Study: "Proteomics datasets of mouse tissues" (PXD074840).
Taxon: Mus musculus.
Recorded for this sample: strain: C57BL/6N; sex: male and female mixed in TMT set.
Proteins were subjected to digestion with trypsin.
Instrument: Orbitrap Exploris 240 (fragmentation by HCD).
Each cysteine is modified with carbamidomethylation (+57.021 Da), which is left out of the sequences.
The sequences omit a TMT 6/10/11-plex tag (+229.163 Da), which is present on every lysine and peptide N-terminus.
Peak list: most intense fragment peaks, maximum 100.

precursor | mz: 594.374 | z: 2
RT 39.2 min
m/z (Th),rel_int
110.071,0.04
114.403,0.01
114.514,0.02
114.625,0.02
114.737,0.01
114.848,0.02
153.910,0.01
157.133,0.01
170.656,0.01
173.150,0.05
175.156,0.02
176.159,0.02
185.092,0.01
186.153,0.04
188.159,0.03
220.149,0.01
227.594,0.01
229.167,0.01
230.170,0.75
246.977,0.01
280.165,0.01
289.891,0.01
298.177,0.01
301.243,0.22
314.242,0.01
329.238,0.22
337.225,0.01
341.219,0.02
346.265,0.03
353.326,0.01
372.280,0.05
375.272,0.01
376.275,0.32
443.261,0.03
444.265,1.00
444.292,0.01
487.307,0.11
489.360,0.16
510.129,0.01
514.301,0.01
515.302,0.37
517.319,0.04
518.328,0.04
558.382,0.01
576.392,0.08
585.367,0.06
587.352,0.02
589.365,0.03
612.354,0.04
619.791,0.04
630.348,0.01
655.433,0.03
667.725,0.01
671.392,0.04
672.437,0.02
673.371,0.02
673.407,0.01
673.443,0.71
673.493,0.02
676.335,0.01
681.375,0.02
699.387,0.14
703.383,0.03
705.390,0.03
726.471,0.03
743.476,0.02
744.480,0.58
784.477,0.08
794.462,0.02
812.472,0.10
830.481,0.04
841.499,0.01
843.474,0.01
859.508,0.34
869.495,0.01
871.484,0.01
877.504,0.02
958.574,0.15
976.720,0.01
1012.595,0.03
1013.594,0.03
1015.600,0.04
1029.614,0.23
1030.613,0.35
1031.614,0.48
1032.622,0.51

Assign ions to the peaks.
PS internal: 185.092
tag ion: 230.170
PSL-H2O internal: 280.165
PSL internal: 298.177
a1+: 301.243
b1+: 329.238
y4++: 337.225
y1+: 376.275
b2+: 444.265
a3+: 487.307
y2+: 489.360
b3+: 515.302
y3-H2O+: 558.382
y3+: 576.392
p-H2O++: 585.367
b4+: 612.354
y4-H2O+: 655.433
a5+: 671.392
y4+: 673.443
b5-H2O+: 681.375
b5+: 699.387
y5-H2O+: 726.471
y5+: 744.480
a6+: 784.477
b6-H2O+: 794.462
b6+: 812.472
y6-H2O+: 841.499
y6+: 859.508

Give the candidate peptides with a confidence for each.
VDAPSLK
Confidence: 99%
Other possibilities: nothing close

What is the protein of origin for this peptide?
Decorin (Dcn, P28654), residues 231 to 237.

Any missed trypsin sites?
Zero missed sites.

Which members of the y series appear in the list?
y1, y2, y3, y4, y5 and y6.

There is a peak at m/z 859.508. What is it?
What appears at m/z 859.508 is y6+, namely the last 6 residues (DAPSLK), charge 1+.